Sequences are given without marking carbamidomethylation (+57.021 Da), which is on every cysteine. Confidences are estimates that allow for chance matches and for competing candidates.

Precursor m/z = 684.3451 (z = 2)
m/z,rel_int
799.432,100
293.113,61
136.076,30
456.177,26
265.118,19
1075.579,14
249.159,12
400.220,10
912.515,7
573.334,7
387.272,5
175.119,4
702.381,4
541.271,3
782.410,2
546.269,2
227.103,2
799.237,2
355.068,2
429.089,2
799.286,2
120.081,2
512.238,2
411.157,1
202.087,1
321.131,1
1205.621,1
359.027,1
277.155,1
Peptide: YEYIPEADVIR (confidence 99%)
Mods: none
Formula: C63H94N14O20
Calculated mass: 1366.6769 Da
Precursor error: -0.9 ppm
Explained intensity: 94%
Bond coverage: 7 of 10
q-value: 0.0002
Protein's organism: Aspergillus oryzae
Stretches of unproven order: Y1-E2, A7-D8, V9-I10
Assignments: 136.08 [immonium Y]; 175.12 [y1]; 227.10 [internal-PE]; 249.16 [internal-YI-CO]; 265.12 [a2]; 277.16 [internal-YI]; 293.11 [b2]; 387.27 [y3]; 400.22 [y7 2+]; 456.18 [b3]; 512.24 [internal-PEADV]; 573.33 [y5]; 702.38 [y6]; 782.41 [y7-NH3]; 799.43 [y7]; 912.52 [y8]; 1075.58 [y9]

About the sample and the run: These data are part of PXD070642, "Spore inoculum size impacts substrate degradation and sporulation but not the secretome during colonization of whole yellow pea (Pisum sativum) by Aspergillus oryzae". The study's record names Lathyrus oleraceus and Aspergillus oryzae RIB40. Sample conditions: material: aqueous extract of colonized pea; time: 7 days; medium: whole yellow pea (solid-state fermentation). The protease used was trypsin. Spectra from Orbitrap Exploris 480.